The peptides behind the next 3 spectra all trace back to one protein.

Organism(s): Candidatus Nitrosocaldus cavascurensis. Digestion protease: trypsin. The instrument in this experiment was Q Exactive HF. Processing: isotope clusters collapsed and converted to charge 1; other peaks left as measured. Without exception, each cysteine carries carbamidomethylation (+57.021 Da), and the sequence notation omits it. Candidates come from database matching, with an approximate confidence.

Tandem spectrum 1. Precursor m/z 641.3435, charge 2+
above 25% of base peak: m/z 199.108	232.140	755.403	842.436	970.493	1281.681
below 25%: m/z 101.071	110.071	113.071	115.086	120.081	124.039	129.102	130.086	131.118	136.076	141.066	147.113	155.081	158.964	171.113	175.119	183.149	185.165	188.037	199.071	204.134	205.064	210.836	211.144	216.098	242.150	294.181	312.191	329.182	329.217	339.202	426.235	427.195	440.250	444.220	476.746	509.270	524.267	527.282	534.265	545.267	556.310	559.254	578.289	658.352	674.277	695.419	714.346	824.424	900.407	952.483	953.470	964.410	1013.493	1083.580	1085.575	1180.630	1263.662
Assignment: TPIQSPITPDGR - firm
What each peak is: 101.07 = immonium Q; 171.11 = a2; 175.12 = y1; 183.15 = internal-PI-CO; 199.11 = b2; 211.14 = internal-PI; 216.10 = internal-QS; 232.14 = y2; 242.15 = internal-IQ; 294.18 = b3-H2O; 312.19 = b3; 329.18 = internal-IQS; 339.20 = internal-PIQ; 426.24 = internal-PIQS; 427.20 = y4-NH3; 440.25 = b4; 444.22 = y4; 476.75 = y9-H2O²⁺; 509.27 = b5-H2O; 524.27 = internal-PITPD; 527.28 = b5; 545.27 = y5; 658.35 = y6; 755.40 = y7; 824.42 = y8-H2O; 842.44 = y8; 952.48 = y9-H2O; 953.47 = y9-NH3; 970.49 = y9; 1083.58 = y10; 1180.63 = y11; 1281.68 = p

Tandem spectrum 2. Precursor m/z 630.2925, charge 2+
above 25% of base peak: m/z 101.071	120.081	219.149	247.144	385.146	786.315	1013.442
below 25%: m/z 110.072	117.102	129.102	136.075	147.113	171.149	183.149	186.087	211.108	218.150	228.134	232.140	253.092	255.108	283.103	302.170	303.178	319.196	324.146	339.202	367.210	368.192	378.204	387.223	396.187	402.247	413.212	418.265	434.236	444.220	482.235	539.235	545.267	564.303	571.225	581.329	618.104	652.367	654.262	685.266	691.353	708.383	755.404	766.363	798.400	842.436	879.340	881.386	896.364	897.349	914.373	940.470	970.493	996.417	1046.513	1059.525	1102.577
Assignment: FVVQTNWHDN - firm
What each peak is: 101.07 = immonium Q; 110.07 = immonium H; 120.08 = immonium F; 219.15 = a2; 228.13 = internal-VQ; 247.14 = b2; 253.09 = internal-HD; 324.15 = internal-WH; 385.15 = y3; 539.24 = internal-TNWH; 571.23 = y4; 685.27 = y5; 786.32 = y6; 896.36 = y7-H2O; 897.35 = y7-NH3; 914.37 = y7; 996.42 = y8-NH3; 1013.44 = y8

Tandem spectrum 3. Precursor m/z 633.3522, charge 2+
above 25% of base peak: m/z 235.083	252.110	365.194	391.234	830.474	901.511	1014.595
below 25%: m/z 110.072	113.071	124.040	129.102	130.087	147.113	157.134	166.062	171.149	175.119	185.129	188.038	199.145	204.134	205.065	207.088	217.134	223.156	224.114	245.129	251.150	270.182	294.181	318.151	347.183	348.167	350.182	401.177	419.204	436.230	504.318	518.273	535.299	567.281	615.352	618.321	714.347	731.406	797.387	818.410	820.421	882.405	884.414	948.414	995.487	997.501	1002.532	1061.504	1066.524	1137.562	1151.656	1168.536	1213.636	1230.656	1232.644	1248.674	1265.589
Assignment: NHIAVLSLNER - firm
What each peak is: 110.07 = immonium H; 157.13 = internal-IA-CO; 175.12 = y1; 185.13 = internal-IA; 223.16 = internal-HI-CO; 224.11 = a2; 235.08 = b2-NH3; 251.15 = internal-HI; 252.11 = b2; 347.18 = b3-H2O; 348.17 = b3-NH3; 365.19 = b3; 401.18 = y3-NH3; 419.20 = b4-NH3; 436.23 = b4; 518.27 = b5-NH3; 535.30 = b5; 618.32 = y5; 731.41 = y6; 830.47 = y7; 901.51 = y8; 1014.60 = y9; 1151.66 = y10

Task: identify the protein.
YNCE-like beta-propeller domain-containing protein (NCAV_0415, A0A2K5APS5).

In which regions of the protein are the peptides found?
FVVQTNWHDN (373-382), NHIAVLSLNER (479-489), TPIQSPITPDGR (574-585).

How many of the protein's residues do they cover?
Residue count: 33 covered of 716 total (5%).